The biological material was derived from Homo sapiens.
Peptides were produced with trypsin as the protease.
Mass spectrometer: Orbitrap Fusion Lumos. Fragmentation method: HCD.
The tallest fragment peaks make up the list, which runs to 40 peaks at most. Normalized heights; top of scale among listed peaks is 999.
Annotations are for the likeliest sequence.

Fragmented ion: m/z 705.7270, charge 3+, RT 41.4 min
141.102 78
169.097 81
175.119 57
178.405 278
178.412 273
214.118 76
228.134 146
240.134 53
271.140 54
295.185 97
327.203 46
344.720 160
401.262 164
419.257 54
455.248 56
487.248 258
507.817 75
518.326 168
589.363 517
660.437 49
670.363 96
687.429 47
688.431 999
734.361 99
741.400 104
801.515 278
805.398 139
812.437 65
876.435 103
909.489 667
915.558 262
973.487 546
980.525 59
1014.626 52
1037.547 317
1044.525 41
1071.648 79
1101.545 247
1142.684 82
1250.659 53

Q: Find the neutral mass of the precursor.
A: 2114.159 Da, the result of (m/z minus 1.00728) times 3.

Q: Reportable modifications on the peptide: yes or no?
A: Yes. To report: a TMTpro tag on the N-terminus and oxidation on M14.

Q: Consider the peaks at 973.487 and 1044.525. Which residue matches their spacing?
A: Subtraction gives 71.038, which matches the residue mass of alanine (A) (71.037).

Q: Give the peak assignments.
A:
141.102 → int(AP-CO)
169.097 → int(AP)
175.119 → y1+
214.118 → int(NV)
228.134 → int(IN)
240.134 → int(APA)
271.140 → int(NVG)
327.203 → int(VIN)
419.257 → b1+
455.248 → y10-CH4SO++
487.248 → y10++
518.326 → b2+
589.363 → b3+
660.437 → a4+
670.363 → y7-CH4SO+
688.431 → b4+
734.361 → y7+
741.400 → y8-CH4SO+
801.515 → b5+
805.398 → y8+
812.437 → y9-CH4SO+
876.435 → y9+
909.489 → y10-CH4SO+
915.558 → b6+
973.487 → y10+
980.525 → y11-CH4SO+
1014.626 → b7+
1037.547 → y12-CH4SO+
1044.525 → y11+
1071.648 → b8+
1101.545 → y12+
1142.684 → b9+
1250.659 → y14-CH4SO+

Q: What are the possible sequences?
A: [TMTpro]-NVAVINVGAPAAGM[Oxidation]NAAVR
Estimated confidence: firm

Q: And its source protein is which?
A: ATP-dependent 6-phosphofructokinase, platelet type (PFKP, Q01813), residues 412 to 430.